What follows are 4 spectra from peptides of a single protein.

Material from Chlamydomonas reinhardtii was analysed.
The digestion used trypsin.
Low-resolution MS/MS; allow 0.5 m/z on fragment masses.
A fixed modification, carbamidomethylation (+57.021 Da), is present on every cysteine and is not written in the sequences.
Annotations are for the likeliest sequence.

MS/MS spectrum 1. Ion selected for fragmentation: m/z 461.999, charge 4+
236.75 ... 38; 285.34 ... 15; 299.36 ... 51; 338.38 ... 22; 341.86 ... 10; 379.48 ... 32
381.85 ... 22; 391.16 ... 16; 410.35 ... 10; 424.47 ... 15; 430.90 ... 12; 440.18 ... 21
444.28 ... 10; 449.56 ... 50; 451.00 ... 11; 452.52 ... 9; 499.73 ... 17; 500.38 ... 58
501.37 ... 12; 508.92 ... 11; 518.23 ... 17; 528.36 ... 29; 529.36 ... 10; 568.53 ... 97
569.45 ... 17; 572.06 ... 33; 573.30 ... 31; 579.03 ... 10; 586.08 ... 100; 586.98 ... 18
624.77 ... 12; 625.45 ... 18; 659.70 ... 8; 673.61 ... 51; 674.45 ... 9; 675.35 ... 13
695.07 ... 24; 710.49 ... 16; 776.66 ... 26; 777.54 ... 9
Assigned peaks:
528.36 → y4
675.35 → y5
338.38 → y5^2
499.73 → y7^2
568.53 → y8^2
379.48 → y8^3
624.77 → y9^2
673.61 → y10^2
449.56 → y10^3
500.38 → b4
299.36 → b5^2
710.49 → b6
424.47 → b7^2
586.08 → b9^2
391.16 → b9^3
659.70 → b10^2
695.07 → b11^2
776.66 → b12^2
518.23 → b12^3
440.18 → b10^3 or y3-NH3
501.37 → b4 13C
529.36 → y4 13C
Rank 1: FRPVPLHWHFAYFK 0.99

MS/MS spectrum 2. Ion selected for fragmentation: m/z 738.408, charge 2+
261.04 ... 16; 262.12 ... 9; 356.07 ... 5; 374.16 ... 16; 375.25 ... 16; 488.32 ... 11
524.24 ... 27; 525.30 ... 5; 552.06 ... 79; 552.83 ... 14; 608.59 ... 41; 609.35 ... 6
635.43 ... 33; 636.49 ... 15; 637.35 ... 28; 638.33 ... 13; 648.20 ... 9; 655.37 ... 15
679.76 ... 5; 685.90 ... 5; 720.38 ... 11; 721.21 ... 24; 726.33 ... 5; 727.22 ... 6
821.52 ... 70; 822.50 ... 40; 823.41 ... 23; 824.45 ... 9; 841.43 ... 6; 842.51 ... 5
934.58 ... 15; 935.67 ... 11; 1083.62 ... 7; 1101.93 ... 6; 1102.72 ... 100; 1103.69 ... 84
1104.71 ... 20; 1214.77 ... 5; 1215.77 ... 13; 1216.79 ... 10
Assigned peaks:
375.25 → y3
488.32 → y4
635.43 → y5
821.52 → y6
934.58 → y7
1102.72 → y9
552.06 → y9^2
1215.77 → y10
608.59 → y10^2
261.04 → b2
374.16 → b3
655.37 → b6
841.43 → b7
1214.77 → b10
356.07 → b3-H2O
524.24 → b5-H2O
637.35 → b6-H2O
1083.62 → b9-H2O
636.49 → y5 13C
638.33 → b6-H2O 13C
822.50 → y6 13C
935.67 → y7 13C
1103.69 → y9 13C
1216.79 → y10 13C
Rank 1: EMLPAIWFILSR 0.99

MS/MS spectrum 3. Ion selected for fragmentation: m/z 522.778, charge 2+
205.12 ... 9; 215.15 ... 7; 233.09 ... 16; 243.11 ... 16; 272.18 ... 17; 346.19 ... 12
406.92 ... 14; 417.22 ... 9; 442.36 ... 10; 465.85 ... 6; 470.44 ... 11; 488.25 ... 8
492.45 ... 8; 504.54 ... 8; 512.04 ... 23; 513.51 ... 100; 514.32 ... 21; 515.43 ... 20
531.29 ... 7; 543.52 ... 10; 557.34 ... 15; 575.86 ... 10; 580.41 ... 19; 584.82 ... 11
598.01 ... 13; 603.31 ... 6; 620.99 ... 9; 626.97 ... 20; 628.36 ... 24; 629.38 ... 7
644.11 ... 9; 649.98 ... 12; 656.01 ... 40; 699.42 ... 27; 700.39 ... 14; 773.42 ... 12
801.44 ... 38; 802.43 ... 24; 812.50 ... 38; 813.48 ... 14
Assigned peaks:
272.18 → y2
442.36 → y4
557.34 → y5
628.36 → y6
699.42 → y7
812.50 → y8
406.92 → y8^2
233.09 → b2
346.19 → b3
417.22 → b4
488.25 → b5
603.31 → b6
773.42 → b8
215.15 → b2-H2O
205.12 → a2
513.51 → prec-H2O^2
629.38 → y6 13C
700.39 → y7 13C
813.48 → y8 13C
Rank 1: TMLAADGLPR 0.99

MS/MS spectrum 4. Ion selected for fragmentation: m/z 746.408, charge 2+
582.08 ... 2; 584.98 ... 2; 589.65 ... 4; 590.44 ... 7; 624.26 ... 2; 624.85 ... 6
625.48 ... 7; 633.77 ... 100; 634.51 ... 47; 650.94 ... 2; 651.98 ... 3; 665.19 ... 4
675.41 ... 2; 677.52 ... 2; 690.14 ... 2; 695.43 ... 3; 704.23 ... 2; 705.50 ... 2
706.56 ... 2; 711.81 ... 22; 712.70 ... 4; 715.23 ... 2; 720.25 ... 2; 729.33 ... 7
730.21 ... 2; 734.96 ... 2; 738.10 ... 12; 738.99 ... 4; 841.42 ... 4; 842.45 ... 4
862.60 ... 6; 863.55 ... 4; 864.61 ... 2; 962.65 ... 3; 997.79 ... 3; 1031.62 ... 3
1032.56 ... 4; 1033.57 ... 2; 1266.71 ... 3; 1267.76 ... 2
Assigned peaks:
675.41 → y6
1031.62 → y9
584.98 → y10^2
633.77 → y11^2
704.23 → b6
Rank 1: LLPHNELLQMAGR 0.95

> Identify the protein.
Uncharacterized protein (CHLRE_01g027150v5, A0A2K3E6J0).

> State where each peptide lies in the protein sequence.
FRPVPLHWHFAYFK (355-368), EMLPAIWFILSR (512-523), LLPHNELLQMAGR (633-645), TMLAADGLPR (781-790).

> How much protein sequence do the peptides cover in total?
Covered: 49 of 1193 residues = 4%.